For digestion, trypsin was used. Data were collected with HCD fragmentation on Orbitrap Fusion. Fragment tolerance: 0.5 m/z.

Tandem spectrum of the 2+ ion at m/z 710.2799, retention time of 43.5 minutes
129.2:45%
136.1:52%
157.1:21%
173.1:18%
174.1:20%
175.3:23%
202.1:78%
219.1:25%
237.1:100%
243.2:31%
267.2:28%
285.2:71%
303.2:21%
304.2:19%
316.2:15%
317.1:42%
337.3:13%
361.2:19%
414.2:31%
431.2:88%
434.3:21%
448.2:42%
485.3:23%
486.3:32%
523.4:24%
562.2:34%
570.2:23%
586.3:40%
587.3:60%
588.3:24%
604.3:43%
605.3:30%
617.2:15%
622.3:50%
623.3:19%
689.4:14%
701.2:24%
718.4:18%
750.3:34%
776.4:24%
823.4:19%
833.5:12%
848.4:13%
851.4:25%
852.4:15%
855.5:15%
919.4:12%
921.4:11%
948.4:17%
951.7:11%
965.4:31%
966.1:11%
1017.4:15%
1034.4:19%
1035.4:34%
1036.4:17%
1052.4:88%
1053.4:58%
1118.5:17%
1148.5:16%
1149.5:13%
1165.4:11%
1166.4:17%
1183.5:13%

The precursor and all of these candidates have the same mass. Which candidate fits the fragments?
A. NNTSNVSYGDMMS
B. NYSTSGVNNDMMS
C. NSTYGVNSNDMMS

The answer is C. b and y ions matched: 3 for A, 4 for B and 8 for C.

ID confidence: 99%
Peak assignments:
  136.1 Y immonium
  174.1 a(2)
  202.1 b(2)
  219.1 y(2)-H2O
  237.1 y(2)
  285.2 b(3)-H2O
  303.2 b(3)
  448.2 b(4)-H2O
  523.4 b(5)
  604.3 b(6)-H2O
  622.3 b(6)
  623.3 b(6) iso1
  701.2 prec-H2O²⁺
  718.4 b(7)-H2O
  823.4 b(8)
  919.4 b(9)-H2O
  1034.4 b(10)-H2O
  1052.4 b(10)
  1053.4 b(10) iso1
  1165.4 b(11)-H2O
  1166.4 b(11)-NH3
  1183.5 b(11)